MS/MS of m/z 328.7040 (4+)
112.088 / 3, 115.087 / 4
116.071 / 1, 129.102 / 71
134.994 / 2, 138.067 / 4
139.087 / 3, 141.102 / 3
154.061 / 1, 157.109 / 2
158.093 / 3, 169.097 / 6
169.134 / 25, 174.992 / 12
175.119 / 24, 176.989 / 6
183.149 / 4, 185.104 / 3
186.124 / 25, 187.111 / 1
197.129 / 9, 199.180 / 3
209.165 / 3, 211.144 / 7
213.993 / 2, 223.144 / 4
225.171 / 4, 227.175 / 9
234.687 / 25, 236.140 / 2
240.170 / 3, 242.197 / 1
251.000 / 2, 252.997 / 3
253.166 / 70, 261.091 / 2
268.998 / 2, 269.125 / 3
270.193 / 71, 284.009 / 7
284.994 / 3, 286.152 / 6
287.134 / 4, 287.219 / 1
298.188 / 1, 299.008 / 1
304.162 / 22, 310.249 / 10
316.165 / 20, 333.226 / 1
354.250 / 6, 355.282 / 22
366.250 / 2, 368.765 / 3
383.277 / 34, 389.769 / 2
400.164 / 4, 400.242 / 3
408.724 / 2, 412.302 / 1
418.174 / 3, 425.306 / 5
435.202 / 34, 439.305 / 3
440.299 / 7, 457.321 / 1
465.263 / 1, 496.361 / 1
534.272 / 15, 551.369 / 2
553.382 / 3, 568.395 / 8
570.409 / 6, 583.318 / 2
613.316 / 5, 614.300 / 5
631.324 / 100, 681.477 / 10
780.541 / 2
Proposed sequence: LRILGKPVMER
Estimated confidence: 99%
Runners-up: none
Chemical formula: C58H106N18O14S; Error: +0.9 ppm; Backbone bonds with an ion: 10 of 10; From protein: Guanidinoacetate N-methyltransferase (GAMT, Q14353); Precursor neutral mass: 1310.787 Da
Interpreted peaks: {"175.119": "y1", "304.162": "y2", "435.202": "y3", "534.272": "y4", "631.324": "y5", "316.165": "y5^2+", "408.724": "y7^2+", "465.263": "y8^2+", "400.242": "y10^3+", "270.193": "b2", "383.277": "b3", "496.361": "b4", "553.382": "b5", "681.477": "b6", "389.769": "b7^2+", "439.305": "b8^2+", "157.109": "y1-H2O", "158.093": "y1-NH3", "286.152": "y2-H2O", "287.134": "y2-NH3", "418.174": "y3-NH3", "613.316": "y5-H2O", "614.300": "y5-NH3", "253.166": "b2-NH3", "366.250": "b3-NH3", "240.170": "b4-NH3^2+", "242.197": "a2", "355.282": "a3", "169.134": "int(PV-CO)", "186.124": "int(GK)", "197.129": "int(PV)", "199.180": "int(IL-CO)", "227.175": "int(IL)", "261.091": "int(ME)", "440.299": "int(RILG)", "112.088": "immonium R-NH3"}

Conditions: The sample originates from Homo sapiens. Peptide fragmentation: HCD.